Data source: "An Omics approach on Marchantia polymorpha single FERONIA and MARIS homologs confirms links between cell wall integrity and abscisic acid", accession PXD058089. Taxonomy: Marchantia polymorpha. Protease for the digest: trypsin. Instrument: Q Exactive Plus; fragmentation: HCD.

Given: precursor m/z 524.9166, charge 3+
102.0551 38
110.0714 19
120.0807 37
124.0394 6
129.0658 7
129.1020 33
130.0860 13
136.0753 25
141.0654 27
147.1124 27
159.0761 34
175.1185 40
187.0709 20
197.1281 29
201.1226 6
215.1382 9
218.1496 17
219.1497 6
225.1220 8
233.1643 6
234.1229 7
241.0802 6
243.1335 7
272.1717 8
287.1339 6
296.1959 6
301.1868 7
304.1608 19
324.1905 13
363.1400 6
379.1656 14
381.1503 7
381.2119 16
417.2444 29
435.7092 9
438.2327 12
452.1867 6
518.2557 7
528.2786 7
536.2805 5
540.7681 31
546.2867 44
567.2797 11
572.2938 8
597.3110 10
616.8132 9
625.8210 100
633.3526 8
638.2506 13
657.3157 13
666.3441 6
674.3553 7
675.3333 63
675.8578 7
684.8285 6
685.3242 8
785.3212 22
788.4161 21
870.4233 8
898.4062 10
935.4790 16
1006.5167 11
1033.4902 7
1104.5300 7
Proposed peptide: GEENHAFLEELER [almost certain, 99%]
Calculated mass: 1571.7216 Da; Precursor error: +4.0 ppm; Share of listed intensity explained: 50%; Backbone bonds with an ion: 10 of 12; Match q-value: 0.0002; Neutral mass: 1571.728 Da
Fragment ions: imm. E at 102.0551, imm. H at 110.0714, imm. F at 120.0807, a2 at 159.0761, y1 at 175.1185, b2 at 187.0709, LE-CO internal at 215.1382, LE-H2O internal at 225.1220, LE internal at 243.1335, y2-NH3 at 287.1339, y2 at 304.1608, ENH-H2O internal at 363.1400, ENH internal at 381.1503, y3 at 417.2444, ENHA internal at 452.1867, y4-H2O at 528.2786, y4 at 546.2867, y9++ at 572.2938, b6 at 638.2506, y5-H2O at 657.3157, y5 at 675.3333, y11-H2O++ at 684.8285, y11-NH3++ at 685.3242, b7 at 785.3212, y6 at 788.4161, b8 at 898.4062, y7 at 935.4790, y8 at 1006.5167